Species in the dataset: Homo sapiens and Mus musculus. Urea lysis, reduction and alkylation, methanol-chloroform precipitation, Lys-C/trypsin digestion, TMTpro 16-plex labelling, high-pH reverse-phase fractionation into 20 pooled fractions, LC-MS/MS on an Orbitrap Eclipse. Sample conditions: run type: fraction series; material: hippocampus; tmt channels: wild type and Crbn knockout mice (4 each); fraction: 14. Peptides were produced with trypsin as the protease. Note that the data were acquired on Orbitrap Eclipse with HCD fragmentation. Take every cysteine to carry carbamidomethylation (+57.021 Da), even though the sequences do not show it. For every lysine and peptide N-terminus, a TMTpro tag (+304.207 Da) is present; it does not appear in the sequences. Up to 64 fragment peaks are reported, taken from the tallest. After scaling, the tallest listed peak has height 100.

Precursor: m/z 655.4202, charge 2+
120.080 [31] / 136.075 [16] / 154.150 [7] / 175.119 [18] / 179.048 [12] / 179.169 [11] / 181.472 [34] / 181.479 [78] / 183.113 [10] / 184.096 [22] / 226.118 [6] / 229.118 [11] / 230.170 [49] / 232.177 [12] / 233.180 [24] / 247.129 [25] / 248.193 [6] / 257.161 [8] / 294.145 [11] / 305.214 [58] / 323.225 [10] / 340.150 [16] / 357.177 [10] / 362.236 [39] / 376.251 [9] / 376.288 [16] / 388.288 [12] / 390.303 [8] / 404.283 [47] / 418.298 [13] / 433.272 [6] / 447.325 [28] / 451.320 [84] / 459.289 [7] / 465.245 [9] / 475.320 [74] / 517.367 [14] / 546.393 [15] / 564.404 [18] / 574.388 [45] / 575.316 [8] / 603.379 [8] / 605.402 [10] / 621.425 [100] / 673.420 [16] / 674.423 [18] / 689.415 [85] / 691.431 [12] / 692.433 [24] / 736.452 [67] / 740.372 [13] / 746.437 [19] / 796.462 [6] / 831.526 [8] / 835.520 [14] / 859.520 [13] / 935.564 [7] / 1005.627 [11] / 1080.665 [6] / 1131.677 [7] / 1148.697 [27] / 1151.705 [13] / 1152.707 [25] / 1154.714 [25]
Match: LGVDGIK 35% / LGVDIGK 35%
Two adjacent residues could be the other way round.
Observed mass: 1308.826 Da
Ions assigned for the first candidate:
m/z 305.214: whole tag
m/z 390.303: a1
m/z 418.298: b1
m/z 447.325: a2
m/z 451.320: y1
m/z 475.320: b2
m/z 546.393: a3
m/z 564.404: y2
m/z 574.388: b3
m/z 621.425: y3
m/z 689.415: b4
m/z 736.452: y4
m/z 746.437: b5
m/z 831.526: a6
m/z 835.520: y5
m/z 859.520: b6